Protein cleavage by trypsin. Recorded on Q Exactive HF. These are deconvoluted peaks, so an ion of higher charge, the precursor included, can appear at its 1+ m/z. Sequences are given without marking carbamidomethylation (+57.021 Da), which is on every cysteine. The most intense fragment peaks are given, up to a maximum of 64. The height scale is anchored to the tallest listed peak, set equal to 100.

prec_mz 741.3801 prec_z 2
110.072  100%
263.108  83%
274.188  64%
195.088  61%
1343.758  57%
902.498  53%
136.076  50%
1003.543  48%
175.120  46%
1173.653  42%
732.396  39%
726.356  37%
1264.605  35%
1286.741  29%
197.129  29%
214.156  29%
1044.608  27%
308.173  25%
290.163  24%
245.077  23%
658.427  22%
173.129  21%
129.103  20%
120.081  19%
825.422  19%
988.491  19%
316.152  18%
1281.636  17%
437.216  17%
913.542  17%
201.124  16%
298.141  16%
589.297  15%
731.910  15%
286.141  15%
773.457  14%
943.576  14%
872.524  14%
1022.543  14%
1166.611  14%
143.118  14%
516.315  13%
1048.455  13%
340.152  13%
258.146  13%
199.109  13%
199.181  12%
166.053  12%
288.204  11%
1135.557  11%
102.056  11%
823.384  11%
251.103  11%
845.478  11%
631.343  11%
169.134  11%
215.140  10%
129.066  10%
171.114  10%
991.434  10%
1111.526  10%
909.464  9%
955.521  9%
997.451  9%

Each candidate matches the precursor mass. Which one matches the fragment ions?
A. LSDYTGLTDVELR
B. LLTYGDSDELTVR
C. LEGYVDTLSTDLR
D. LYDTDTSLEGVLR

Option A: LSDYTGLTDVELR. Matched b and y fragment ions: 12 for A, 3 for B, 2 for C and 3 for D.

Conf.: 0.99
Annotation: 102.056 (Imm-E), 136.076 (Imm-Y), 173.129 (a2), 175.120 (y1), 201.124 (b2), 288.204 (y2), 298.141 (b3-H2O), 316.152 (b3), 516.315 (y4), 631.343 (y5), 732.396 (y6), 845.478 (y7), 902.498 (y8), 1003.543 (y9), 1166.611 (y10), 1264.605 (y11-NH3), 1281.636 (y11)